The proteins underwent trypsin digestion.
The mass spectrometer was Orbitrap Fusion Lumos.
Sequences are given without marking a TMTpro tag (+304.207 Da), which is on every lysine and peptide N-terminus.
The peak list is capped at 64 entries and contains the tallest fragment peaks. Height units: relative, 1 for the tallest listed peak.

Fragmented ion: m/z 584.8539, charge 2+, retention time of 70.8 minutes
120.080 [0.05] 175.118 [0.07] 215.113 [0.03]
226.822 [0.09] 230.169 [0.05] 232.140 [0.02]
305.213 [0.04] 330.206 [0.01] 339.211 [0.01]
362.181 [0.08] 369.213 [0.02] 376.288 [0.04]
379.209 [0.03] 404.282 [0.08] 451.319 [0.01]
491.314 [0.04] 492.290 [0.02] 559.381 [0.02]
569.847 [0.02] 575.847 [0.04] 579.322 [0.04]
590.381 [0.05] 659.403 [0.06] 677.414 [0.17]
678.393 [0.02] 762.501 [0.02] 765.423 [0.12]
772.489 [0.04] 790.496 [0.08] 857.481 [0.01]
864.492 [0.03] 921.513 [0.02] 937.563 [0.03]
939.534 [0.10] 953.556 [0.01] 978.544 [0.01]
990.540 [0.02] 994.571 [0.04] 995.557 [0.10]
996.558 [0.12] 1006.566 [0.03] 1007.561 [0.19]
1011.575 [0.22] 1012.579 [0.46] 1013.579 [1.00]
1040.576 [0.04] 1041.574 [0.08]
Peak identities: 175.118 (y1+), 232.140 (y2+), 379.209 (y3+), 492.290 (y4+), 579.322 (y5+), 678.393 (y6+), 765.423 (y7+), 404.282 (b1+), 491.314 (b2+), 590.381 (b3+), 677.414 (b4+), 790.496 (b5+), 937.563 (b6+), 215.113 (y2-NH3+), 362.181 (y3-NH3+), 659.403 (b4-H2O+), 772.489 (b5-H2O+), 376.288 (a1+), 762.501 (a5+), 575.847 (precursor-H2O++), 120.080 (Imm-F), 305.213 (cleaved tag)
Possible sequences:
  VSVSIFGR, very strong
Chemical formula: C47[13C]7H90N12[15N]2O14; Monoisotopic mass: 1167.6936 Da; Mass error: -0.3 ppm; Explained intensity: 30%; Cleavages seen: 7 of 7; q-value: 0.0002; Order taken from the database: none